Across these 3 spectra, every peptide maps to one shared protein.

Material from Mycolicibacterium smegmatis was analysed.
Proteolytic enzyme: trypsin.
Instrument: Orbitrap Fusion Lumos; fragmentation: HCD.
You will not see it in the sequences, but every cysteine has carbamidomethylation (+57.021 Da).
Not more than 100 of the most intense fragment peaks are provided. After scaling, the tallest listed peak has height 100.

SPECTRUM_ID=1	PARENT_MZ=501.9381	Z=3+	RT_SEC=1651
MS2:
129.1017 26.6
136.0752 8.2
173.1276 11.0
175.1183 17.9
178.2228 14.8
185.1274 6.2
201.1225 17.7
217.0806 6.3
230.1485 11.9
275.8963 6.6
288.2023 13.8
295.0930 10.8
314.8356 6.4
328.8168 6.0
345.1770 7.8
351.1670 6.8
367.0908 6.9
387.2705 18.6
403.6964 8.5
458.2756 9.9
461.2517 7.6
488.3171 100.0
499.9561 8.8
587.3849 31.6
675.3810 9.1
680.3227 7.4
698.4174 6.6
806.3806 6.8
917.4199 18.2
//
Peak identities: 175.1183 is y1; 288.2023 is y2; 387.2705 is y3; 488.3171 is y4; 587.3849 is y5; 230.1485 is b2; 345.1770 is b3; 917.4199 is b8; 698.4174 is y6-17; 173.1276 is int. VT-28; 201.1225 is int. VT; 217.0806 is int. TD
First choice: TKDLTDDQVTVLR (secure, 99%)

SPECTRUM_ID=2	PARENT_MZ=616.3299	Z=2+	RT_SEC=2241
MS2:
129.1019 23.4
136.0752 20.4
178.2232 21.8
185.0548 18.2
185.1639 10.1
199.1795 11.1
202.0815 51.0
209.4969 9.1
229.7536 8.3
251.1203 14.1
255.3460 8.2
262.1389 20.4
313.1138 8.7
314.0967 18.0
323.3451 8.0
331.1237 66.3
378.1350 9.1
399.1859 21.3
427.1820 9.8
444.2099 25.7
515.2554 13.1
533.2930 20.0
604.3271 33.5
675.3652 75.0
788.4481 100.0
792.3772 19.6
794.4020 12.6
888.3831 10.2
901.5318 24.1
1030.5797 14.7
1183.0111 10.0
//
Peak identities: 262.1389 is y2; 533.2930 is y5; 604.3271 is y6; 675.3652 is y7; 788.4481 is y8; 901.5318 is y9; 1030.5797 is y10; 202.0815 is b2; 331.1237 is b3; 444.2099 is b4; 129.1019 is y1-18; 185.0548 is b2-17; 313.1138 is b3-18; 314.0967 is b3-17; 427.1820 is b4-17
First choice: SNEILAATGIDK (secure, 99%)

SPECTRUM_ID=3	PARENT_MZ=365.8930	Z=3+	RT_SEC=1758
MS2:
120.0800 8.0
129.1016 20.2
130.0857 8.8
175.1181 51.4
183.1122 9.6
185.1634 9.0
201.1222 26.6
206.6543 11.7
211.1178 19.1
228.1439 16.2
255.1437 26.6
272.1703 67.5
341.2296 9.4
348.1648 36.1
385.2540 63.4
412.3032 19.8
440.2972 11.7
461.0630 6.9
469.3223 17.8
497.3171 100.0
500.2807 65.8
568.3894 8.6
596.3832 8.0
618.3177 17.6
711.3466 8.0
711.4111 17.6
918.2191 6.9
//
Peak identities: 175.1181 is y1; 272.1703 is y2; 385.2540 is y3; 500.2807 is y4; 228.1439 is b2; 341.2296 is b3; 440.2972 is b4; 497.3171 is b5; 596.3832 is b6; 711.4111 is b7; 255.1437 is y2-17; 211.1178 is b2-17; 412.3032 is a4; 469.3223 is a5; 568.3894 is a6
First choice: ARLVGVDLPR (secure, 99%)

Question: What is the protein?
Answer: Small ribosomal subunit protein uS13 (rpsM, A0QSL5).

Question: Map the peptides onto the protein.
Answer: ARLVGVDLPR (2-11), SNEILAATGIDK (30-41), TKDLTDDQVTVLR (45-57).

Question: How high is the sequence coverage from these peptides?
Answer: The sequence coverage is 35 of 124 residues, equal to 28%.